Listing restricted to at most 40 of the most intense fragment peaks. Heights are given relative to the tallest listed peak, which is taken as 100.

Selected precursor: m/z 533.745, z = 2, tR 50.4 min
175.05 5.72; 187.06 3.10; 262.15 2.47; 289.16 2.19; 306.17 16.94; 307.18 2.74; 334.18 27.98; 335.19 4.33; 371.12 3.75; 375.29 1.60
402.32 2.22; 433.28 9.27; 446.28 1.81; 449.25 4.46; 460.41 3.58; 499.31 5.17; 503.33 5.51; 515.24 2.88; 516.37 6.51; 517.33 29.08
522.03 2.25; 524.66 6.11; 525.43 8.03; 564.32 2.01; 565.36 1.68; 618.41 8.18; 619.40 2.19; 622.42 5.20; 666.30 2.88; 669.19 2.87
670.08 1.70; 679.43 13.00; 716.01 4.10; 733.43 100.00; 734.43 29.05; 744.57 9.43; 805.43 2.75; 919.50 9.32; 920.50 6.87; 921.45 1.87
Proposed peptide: FWDDQLDK
Assignment confidence: high
Close rivals: n/a
PTMs: none
Molecular formula: C49H67N11O16
Theoretical neutral mass: 1065.4767 Da
Cleavages seen: 7 of 7
Protein match: Condensation domain-containing protein (SAMN02745229_02180, A0A1M5ZDZ8)
Species: Butyrivibrio fibrisolvens
Neutral mass: 1065.475 Da
Residues the ladder does not order: none
Fragment ions: [(733.43, "y(6)"), (734.43, "y(6)+i"), (334.18, "b(2)"), (306.17, "a(2)"), (919.50, "y(7)"), (618.41, "y(5)"), (920.50, "b(7)"), (503.33, "y(4)"), (449.25, "b(3)"), (460.41, "y(7)^2"), (805.43, "b(6)"), (262.15, "y(2)"), (619.40, "y(5)+i"), (564.32, "b(4)"), (921.45, "b(7)+i"), (375.29, "y(3)")]

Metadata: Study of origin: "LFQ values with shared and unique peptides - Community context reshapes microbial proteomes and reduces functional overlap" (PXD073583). Cell pellets sonicated, proteins separated by SDS-PAGE with in-gel digestion, or S-Trap plus basic pH reversed-phase fractionation for pairwise pellets; supernatants enriched with StrataClean beads then gel. C18 nanoLC, CID data-dependent MS/MS on LTQ Orbitrap, Velos Pro or Elite. The sample: medium: YCFA medium. Proteolytic enzyme: trypsin. The experiment used CID for fragmentation. MS2 resolution: low (0.5 m/z tolerance).